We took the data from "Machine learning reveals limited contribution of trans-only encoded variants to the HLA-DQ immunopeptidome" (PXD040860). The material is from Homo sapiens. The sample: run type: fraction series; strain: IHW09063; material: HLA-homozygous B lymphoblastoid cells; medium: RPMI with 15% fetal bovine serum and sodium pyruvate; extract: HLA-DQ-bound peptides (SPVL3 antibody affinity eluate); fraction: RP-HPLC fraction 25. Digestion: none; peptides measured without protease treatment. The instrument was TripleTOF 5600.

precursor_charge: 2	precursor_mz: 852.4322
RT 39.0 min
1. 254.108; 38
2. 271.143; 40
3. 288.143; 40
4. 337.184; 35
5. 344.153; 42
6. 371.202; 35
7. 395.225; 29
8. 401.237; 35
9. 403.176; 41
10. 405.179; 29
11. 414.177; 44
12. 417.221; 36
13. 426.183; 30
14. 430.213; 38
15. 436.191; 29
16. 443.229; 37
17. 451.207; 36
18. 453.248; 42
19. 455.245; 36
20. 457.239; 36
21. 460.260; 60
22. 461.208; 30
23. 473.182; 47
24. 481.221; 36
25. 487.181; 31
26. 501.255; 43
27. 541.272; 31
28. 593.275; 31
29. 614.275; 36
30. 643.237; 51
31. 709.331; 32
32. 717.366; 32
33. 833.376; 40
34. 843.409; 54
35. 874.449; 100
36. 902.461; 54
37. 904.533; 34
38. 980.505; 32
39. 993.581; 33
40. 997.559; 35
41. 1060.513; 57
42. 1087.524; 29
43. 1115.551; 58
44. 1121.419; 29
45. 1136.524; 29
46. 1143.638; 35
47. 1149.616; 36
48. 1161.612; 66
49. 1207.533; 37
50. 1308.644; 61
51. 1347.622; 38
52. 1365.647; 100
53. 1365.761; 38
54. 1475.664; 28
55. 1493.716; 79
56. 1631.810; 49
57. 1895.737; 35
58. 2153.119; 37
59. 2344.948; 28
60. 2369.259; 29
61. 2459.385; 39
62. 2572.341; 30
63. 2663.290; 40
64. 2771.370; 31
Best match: LPQGFTWDALDLGDR
Conf.: very likely
Competing matches: none in contention
Bond coverage: 6 of 14 | Protein: Glycylpeptide N-tetradecanoyltransferase 1 (NMT1, P30419) | Measured neutral mass: 1702.850 Da | Order not fixed by the main ion series: L1-P2, F5-T6, D8-D11, L12-R15
Annotation: y7-H2O++ (371.202) | internal PQGF (430.213) | y4-NH3 (443.229) | y4 (460.260) | prec-H2O++ (843.409) | y8 (874.449) | y9 (1060.513) | y11 (1308.644) | y12-H2O (1347.622) | y12 (1365.647) | y13-H2O (1475.664) | y13 (1493.716)